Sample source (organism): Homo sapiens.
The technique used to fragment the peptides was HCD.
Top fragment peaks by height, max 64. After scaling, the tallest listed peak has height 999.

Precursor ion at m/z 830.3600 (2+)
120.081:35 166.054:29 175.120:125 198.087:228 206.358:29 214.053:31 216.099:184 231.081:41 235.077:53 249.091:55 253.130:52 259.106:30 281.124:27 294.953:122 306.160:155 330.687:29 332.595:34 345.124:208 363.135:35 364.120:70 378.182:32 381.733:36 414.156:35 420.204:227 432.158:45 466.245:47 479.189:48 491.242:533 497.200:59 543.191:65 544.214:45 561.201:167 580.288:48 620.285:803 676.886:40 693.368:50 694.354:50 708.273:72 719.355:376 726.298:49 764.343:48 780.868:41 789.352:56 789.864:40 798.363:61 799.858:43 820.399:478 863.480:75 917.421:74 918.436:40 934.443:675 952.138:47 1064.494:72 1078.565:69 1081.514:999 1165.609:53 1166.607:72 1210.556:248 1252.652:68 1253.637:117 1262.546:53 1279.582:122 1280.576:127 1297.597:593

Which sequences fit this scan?
#1 GGTM[+15.9949]SEFNTVEANMR | firm

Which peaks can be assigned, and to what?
[(120.081, "Imm-F"), (175.120, "y1"), (198.087, "b3-H2O"), (216.099, "b3"), (231.081, "int. TM[+15.9949]-H2O"), (235.077, "int. M[+15.9949]S"), (249.091, "int. TM[+15.9949]"), (306.160, "y2"), (345.124, "b4-H2O"), (363.135, "b4"), (364.120, "int. M[+15.9949]SE"), (420.204, "y3"), (432.158, "b5-H2O"), (491.242, "y4"), (561.201, "b6-H2O"), (620.285, "y5"), (708.273, "b7-H2O"), (719.355, "y6"), (764.343, "y13-H2O^2"), (798.363, "parent-CH4SO^2"), (820.399, "y7"), (917.421, "y8-NH3"), (934.443, "y8"), (1064.494, "y9-NH3"), (1081.514, "y9"), (1210.556, "y10"), (1279.582, "y11-H2O"), (1280.576, "y11-H2O isotope"), (1297.597, "y11")]

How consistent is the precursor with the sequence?
Calculated m/z 830.3587 implies an error of +1.6 ppm.

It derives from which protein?
Glutamate--cysteine ligase catalytic subunit (GCLC, P48506), residues 111 to 125.

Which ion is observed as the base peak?
That peak, m/z 1081.514, is y9: the last 9 residues (FNTVEANMR), charge 1+.